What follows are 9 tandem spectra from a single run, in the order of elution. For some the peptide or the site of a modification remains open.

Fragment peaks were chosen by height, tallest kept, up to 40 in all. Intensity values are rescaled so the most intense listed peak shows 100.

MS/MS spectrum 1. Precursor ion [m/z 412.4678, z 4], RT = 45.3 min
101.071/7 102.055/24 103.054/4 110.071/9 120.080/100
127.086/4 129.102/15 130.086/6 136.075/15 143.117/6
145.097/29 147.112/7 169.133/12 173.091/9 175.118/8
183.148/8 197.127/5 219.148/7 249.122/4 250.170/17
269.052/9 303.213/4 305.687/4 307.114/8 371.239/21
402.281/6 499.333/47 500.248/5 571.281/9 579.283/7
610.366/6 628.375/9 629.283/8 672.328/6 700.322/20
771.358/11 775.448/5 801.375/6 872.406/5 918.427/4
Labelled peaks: 102.055 = Imm-E; 120.080 = Imm-F; 129.102 = y1-H2O; 130.086 = y1-NH3; 145.097 = a2; 147.112 = y1; 169.133 = int(PV-CO); 173.091 = b2; 197.127 = int(PV); 250.170 = y4(2+); 303.213 = y2; 305.687 = y5-H2O(2+); 402.281 = y3; 499.333 = y4; 610.366 = y5-H2O; 628.375 = y5; 672.328 = b6; 775.448 = y6; 872.406 = b8
Peptide: TAEVVD[Carbamidomethyl]EAFEPVRK
Confidence: 0.25
Next best: TAE[Carbamidomethyl]VVDEAFEPVRK - 0.25; TAEVVDE[Carbamidomethyl]AFEPVRK - 0.25; another sequence or form - 0.25
The peaks do not settle the modification site.

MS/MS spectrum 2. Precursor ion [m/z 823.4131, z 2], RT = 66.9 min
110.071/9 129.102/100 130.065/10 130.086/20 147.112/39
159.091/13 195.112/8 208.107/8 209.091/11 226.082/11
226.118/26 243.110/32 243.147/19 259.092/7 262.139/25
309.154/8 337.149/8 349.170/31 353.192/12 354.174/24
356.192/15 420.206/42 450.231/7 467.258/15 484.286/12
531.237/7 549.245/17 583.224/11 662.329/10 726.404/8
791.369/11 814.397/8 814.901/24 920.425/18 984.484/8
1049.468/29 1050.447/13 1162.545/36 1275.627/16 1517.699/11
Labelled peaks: 110.071 = Imm-H; 129.102 = y1-H2O; 130.086 = y1-NH3; 147.112 = y1; 226.118 = b2-NH3; 243.147 = b2; 353.192 = b3-H2O; 354.174 = b3-NH3; 814.397 = precursor-H2O(2+); 814.901 = precursor-NH3(2+); 1162.545 = y10; 1275.627 = y11; 1517.699 = y13
Peptide: KNQP[Oxidation]QVPSSNHEHK
Confidence: 0.15
Next best: KNQPQVP[Oxidation]SSNHEHK - 0.10; KNQPQVPSSNH[Oxidation]EHK - 0.05; KNQPQVPSSNHEH[Oxidation]K - 0.05; another sequence or form - 0.65
The peaks do not settle the modification site.

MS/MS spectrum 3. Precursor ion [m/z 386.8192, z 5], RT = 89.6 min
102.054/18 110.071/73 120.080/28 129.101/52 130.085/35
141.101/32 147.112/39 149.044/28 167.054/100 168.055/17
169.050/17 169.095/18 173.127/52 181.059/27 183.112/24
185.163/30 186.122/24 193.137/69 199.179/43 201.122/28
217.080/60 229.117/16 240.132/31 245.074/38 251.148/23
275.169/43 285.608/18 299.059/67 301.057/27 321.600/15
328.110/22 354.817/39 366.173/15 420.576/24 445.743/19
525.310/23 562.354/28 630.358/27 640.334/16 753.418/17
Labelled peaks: 102.054 = Imm-E; 110.071 = Imm-H; 129.101 = y1-H2O; 130.085 = y1-NH3; 147.112 = y1; 199.179 = a2; 201.122 = y2-NH3; 275.169 = y3; 366.173 = int(HLD); 445.743 = y8(2+); 525.310 = y5; 640.334 = y6; 753.418 = y7
Peptide: ILDEEVARLHLDHLGAK via the M+1 peak
Confidence: 0.90
Next best: none close
Formula: C85H141N25O26; Monoisotopic mass: 1928.0480 Da; Backbone bonds with an ion: 6 of 16; Residues the ladder does not order: I1-L9, H13-L14, G15-A16

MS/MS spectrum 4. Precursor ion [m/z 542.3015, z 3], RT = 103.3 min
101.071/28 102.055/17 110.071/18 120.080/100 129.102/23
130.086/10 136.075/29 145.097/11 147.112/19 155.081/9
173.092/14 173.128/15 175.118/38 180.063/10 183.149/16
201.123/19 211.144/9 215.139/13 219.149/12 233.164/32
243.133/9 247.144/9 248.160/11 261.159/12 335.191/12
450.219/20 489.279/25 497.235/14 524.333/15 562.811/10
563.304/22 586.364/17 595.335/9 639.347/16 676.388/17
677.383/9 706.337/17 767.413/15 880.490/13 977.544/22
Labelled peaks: 101.071 = Imm-Q; 110.071 = Imm-H; 120.080 = Imm-F; 145.097 = a2; 155.081 = b2-H2O; 173.092 = b2; 173.128 = int(SI-CO); 175.118 = y1; 183.149 = int(PL-CO); 201.123 = int(SI); 211.144 = int(PL); 233.164 = int(IF-CO); 261.159 = int(IF); 489.279 = y8(2+); 524.333 = y4; 562.811 = y9(2+); 639.347 = y5; 767.413 = y6; 880.490 = y7; 977.544 = y8
Peptide: ATQSIFPLQN[Deamidated]VHIR
Confidence: 0.95
Next best: none close
Formula: C73H117N21O21; Monoisotopic mass: 1623.8733 Da; Mass error: +5.8 ppm; Backbone bonds with an ion: 8 of 13; Residues the ladder does not order: A1-T2, Q3-I5, V11-I13

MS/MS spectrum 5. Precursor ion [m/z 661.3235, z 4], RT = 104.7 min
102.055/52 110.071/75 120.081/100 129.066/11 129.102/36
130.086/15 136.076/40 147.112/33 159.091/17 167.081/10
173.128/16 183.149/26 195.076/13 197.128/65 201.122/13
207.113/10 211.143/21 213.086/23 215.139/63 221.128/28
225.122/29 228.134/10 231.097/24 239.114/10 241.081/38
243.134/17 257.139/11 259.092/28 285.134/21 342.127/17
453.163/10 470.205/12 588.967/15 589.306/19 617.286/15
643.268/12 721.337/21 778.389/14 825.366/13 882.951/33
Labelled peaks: 102.055 = a1; 110.071 = Imm-H; 120.081 = Imm-F; 129.102 = y1-H2O; 130.086 = y1-NH3; 136.076 = Imm-Y; 147.112 = y1; 183.149 = int(PL-CO); 211.143 = int(PL); 215.139 = a2; 225.122 = b2-H2O; 231.097 = int(EE-CO); 239.114 = int(HT); 241.081 = int(EE-H2O); 243.134 = b2; 259.092 = int(EE); 470.205 = y3; 588.967 = y14(3+); 589.306 = y14(3+) isotope; 721.337 = y11(2+); 825.366 = y6; 882.951 = y14(2+)
Peptide: ELEEQTFPLIHTHIQFAHC[Carbamidomethyl]YK via the M+1 peak
Confidence: 0.60
Next best: ELEEQ[Deamidated]TFPLIHTHIQFAHC[Carbamidomethyl]YK - 0.30
Either deamidation, or the instrument picked a heavier isotope.

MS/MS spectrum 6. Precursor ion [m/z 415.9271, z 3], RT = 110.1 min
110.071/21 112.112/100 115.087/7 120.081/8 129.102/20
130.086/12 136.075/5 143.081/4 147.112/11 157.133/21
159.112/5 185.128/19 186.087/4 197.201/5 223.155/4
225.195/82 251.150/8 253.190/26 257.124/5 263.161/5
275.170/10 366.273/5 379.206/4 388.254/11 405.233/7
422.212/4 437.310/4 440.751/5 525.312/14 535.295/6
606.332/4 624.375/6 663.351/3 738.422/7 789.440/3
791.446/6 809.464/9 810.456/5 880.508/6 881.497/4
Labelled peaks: 110.071 = Imm-H; 112.112 = a1; 115.087 = int(AA-CO); 129.102 = y1-H2O; 130.086 = y1-NH3; 143.081 = int(AA); 147.112 = y1; 157.133 = int(LA-CO); 185.128 = int(LA); 186.087 = int(AN); 223.155 = int(HL-CO); 225.195 = a2; 251.150 = int(HL); 253.190 = b2; 257.124 = int(AAN); 263.161 = y5(2+); 275.170 = y3; 366.273 = b3; 379.206 = int(HLGA); 388.254 = y4; 405.233 = y8(2+); 422.212 = int(ANVH); 437.310 = b4; 440.751 = y9(2+); 525.312 = y5; 624.375 = y6; 738.422 = y7; 809.464 = y8
Peptide: [Delta:H(2)C(2)]-LLLAANVHLGAK
Confidence: 0.85
Next best: another sequence or form - 0.15
Monoisotopic mass: 1244.7605 Da; Mass error: -0.8 ppm; Backbone bonds with an ion: 9 of 11; Residues the ladder does not order: L1-L2, G10-A11

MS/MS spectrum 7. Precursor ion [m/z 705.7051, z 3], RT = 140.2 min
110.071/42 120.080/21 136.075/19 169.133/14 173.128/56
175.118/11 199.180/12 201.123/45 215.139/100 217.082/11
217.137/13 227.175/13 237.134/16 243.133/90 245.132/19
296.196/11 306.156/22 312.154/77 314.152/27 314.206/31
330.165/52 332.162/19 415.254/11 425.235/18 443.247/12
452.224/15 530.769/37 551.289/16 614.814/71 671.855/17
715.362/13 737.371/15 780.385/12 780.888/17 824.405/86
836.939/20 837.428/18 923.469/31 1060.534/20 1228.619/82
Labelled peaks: 173.128 = a2; 175.118 = y1; 201.123 = b2; 312.154 = b3-H2O; 330.165 = b3; 415.254 = a4; 425.235 = b4-H2O; 443.247 = b4; 551.289 = y10(2+); 780.385 = y14(2+); 780.888 = y14(2+) isotope; 836.939 = y15(2+)
Peptide: SIEIILDDDLVDSVKP[Oxidation]GDR
Confidence: 0.35
Next best: another sequence or form - 0.65

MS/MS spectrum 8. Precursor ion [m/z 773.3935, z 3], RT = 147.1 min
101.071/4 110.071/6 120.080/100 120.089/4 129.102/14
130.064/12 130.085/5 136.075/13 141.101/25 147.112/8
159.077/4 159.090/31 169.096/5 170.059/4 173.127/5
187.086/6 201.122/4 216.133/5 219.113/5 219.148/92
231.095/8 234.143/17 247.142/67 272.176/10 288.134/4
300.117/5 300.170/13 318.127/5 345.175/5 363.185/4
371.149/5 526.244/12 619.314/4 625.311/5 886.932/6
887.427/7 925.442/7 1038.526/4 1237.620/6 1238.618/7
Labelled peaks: 101.071 = Imm-Q; 120.080 = Imm-F; 129.102 = y1-H2O; 130.085 = y1-NH3; 136.075 = Imm-Y; 147.112 = y1; 159.090 = Imm-W; 216.133 = y2-H2O; 219.113 = int(AF); 219.148 = a2; 231.095 = int(TE); 234.143 = y2; 247.142 = b2; 272.176 = int(IW-CO); 288.134 = int(WT); 300.117 = int(TES-H2O); 300.170 = int(IW); 318.127 = int(TES); 345.175 = y3-H2O; 363.185 = y3; 526.244 = y4; 619.314 = y10(2+); 625.311 = y5; 886.932 = y15(2+); 887.427 = y15(2+) isotope; 925.442 = y7; 1038.526 = y8; 1237.620 = y10; 1238.618 = y10 isotope
Peptide: FVIWTESAFAQLDK[Carbamidomethyl]VYESK
Confidence: 0.70
Next best: FVIWTESAFAQLD[Carbamidomethyl]KVYESK - 0.05; another sequence or form - 0.25
The peaks do not settle the modification site.

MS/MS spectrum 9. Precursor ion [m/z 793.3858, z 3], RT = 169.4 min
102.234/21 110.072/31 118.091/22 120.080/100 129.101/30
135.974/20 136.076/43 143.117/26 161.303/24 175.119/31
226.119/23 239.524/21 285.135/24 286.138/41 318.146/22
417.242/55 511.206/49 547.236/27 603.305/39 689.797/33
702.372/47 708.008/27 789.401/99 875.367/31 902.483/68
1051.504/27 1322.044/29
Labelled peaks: 110.072 = Imm-H; 120.080 = Imm-F; 175.119 = y1; 285.135 = b2; 286.138 = int(AVD); 318.146 = int(M[Oxidation]AV); 417.242 = y3; 511.206 = b8(2+); 603.305 = y5; 702.372 = y6; 789.401 = y7; 902.483 = y8
Peptide: FHN[Deamidated]QFAQM[Oxidation]AVDAVLSVADLER
Confidence: 0.55
Next best: FHNQ[Deamidated]FAQM[Oxidation]AVDAVLSVADLER - 0.15; FHNQFAQ[Deamidated]M[Oxidation]AVDAVLSVADLER - 0.15; another sequence or form - 0.15

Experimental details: Derived from Saccharomycopsis capsularis. The study asks whether the conserved tRNA-Leu(CAG) gene in Saccharomycopsis yeasts causes CUG codons to be translated as leucine, particularly during sporulation. This dataset profiles the proteome of vegetatively grown S. capsularis CBS7262. One sample was analysed as a fractionated digest and as a whole cell lysate, to check CUG codon translation by mass spectrometry. Cells scraped from YPD agar; Preomics iST lysis, LysC/trypsin digestion, optional iST column fractionation; C18 nanoLC (60 min for fractions, 180 min for whole lysate) on Q Exactive, DDA top-12 HCD. Sample conditions: strain: CBS7262; material: cells; time: vegetative growth, 3 days; medium: YPD agar. For digestion, trypsin was used. Which instrument and fragmentation? Q Exactive and HCD.